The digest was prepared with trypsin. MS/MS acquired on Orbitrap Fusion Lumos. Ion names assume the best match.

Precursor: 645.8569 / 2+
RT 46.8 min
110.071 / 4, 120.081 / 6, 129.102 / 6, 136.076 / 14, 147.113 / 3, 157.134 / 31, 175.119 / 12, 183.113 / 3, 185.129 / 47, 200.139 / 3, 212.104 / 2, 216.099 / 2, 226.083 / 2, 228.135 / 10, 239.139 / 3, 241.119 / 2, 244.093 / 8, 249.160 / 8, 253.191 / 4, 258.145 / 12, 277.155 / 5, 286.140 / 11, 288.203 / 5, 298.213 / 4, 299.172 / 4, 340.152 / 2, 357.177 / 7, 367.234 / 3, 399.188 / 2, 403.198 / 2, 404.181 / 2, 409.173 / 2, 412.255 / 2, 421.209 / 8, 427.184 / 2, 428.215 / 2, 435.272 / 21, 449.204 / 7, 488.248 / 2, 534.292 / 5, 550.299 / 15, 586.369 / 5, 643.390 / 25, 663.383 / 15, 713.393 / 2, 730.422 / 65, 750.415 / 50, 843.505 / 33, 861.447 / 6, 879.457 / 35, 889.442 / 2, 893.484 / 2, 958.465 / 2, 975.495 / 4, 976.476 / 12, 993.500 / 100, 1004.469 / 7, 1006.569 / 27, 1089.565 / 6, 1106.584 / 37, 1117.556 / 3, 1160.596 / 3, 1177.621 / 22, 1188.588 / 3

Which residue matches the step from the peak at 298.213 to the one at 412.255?
For a gap of 114.042, the match is asparagine (N), with residue mass 114.043.

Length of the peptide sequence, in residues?
11 amino acid residues.

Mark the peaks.
120.081 imm. F, 157.134 a2, 175.119 y1, 185.129 b2, 200.139 internal-IN-CO, 216.099 internal-NE-CO, 226.083 internal-NE-H2O, 228.135 internal-IN, 244.093 internal-NE, 288.203 y2, 298.213 b3, 299.172 internal-AIN, 357.177 internal-INE, 412.255 b4, 428.215 internal-AINE, 435.272 y3, 488.248 y8-H2O++, 550.299 y4, 663.383 y5, 750.415 y6, 861.447 y7-H2O, 879.457 y7, 975.495 y8-H2O, 976.476 y8-NH3, 993.500 y8, 1089.565 y9-NH3, 1106.584 y9, 1160.596 y10-NH3, 1177.621 y10

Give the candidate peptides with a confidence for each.
IAINESLDFLR (99%)

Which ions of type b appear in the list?
b2, b3 and b4.